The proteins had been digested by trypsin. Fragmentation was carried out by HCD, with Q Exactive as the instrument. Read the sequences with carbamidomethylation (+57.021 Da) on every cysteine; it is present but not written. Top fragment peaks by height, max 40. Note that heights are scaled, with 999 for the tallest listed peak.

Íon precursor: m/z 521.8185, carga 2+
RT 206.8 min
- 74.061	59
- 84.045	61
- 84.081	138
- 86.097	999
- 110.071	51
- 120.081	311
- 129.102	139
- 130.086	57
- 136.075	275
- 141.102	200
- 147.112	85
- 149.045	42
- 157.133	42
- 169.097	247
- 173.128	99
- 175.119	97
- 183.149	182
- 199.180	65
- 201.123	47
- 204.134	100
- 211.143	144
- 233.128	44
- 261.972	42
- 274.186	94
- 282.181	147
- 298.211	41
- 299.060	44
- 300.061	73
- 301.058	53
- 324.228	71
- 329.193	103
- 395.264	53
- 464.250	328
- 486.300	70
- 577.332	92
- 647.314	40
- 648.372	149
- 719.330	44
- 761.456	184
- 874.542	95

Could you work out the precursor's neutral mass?
1041.622 Da, where the mass equals 2 times (m/z − 1.00728).

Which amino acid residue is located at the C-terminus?
Lysine, written K.

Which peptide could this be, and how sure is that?
APLLALPYGK (confidence 99%)

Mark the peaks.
{"147.112": "y(1)", "204.134": "y(2)", "464.250": "y(4)", "577.332": "y(5)", "648.372": "y(6)", "761.456": "y(7)", "874.542": "y(8)", "486.300": "y(9)++", "169.097": "b(2)", "282.181": "b(3)", "395.264": "b(4)", "129.102": "y(1)-H2O", "130.086": "y(1)-NH3", "141.102": "a(2)", "183.149": "internal PL-CO", "211.143": "internal PL", "298.211": "internal LLA", "324.228": "internal PLL", "84.081": "imm. K-NH3", "86.097": "imm. L/I", "136.075": "imm. Y"}

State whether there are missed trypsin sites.
No missed sites.

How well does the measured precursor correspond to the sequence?
We calculate m/z 521.8184, so the error is +0.2 ppm.

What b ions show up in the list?
b2, b3 and b4.

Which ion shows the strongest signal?
The annotation at m/z 86.097 is imm. L/I, which stands for the immonium ion of leucine or isoleucine.